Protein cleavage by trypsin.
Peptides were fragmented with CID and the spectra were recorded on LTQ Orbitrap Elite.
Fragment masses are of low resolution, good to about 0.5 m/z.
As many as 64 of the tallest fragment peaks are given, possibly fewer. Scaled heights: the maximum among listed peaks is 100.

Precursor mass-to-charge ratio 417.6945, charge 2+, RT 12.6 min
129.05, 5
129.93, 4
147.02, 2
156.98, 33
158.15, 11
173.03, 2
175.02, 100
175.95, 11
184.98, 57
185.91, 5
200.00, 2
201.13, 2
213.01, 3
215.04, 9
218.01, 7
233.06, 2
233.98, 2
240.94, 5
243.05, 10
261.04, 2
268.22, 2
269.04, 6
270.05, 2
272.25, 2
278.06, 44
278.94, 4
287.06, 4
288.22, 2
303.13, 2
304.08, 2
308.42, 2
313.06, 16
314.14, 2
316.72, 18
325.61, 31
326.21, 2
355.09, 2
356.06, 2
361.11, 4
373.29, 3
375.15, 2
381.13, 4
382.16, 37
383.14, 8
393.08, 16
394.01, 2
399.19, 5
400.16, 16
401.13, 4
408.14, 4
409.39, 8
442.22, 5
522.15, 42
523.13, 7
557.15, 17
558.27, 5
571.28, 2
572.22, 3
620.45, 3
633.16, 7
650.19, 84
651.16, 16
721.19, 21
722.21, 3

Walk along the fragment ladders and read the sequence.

The precursor sits at m/z 417.6945 with charge 2+, so the neutral mass is 833.374 Da.

y series, C-terminal residue first, counted from water plus a proton (19.018):
y1 175.02: +156.00 = R
y2 278.06: +103.04 = C
y3 393.08: +115.02 = D
y4 522.15: +129.07 = E
y5 650.19: +128.04 = K/Q
y6 721.19: +71.00 = A
End of the y ladder to MH+: 113.19 = L/I

We read the b series from the N-terminus, starting from a proton (1.007):
b2 184.98: +183.97 = a mass that would fit A + L/I, or P + S
b3 313.06: +128.08 = K/Q
b4 442.22: +129.16 = E
b5 557.15: +114.93 = D
The last b ion falls 259.22 short of MH+ minus water, which corresponds to a mass that would fit C(+57.02) + V, or K/Q + M

Match = IAQEDCR, mass (calc.) = 833.370 Da. The masses do not tell L from I or K from Q, so that choice is not read from the ladders.

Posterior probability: 0.99
Peak identities: 156.98 -> a2+ or y1-H2O+, 175.02 -> y1+, 184.98 -> b2+, 278.06 -> y2+, 313.06 -> b3+, 316.72 -> y5-H2O++, 325.61 -> y5++, 361.11 -> y6++, 375.15 -> y3-H2O+, 393.08 -> y3+, 394.01 -> y3+ iso1, 442.22 -> b4+, 522.15 -> y4+, 523.13 -> y4+ iso1, 557.15 -> b5+, 558.27 -> b5+ iso1, 633.16 -> y5-NH3+, 650.19 -> y5+, 651.16 -> y5+ iso1, 721.19 -> y6+, 722.21 -> y6+ iso1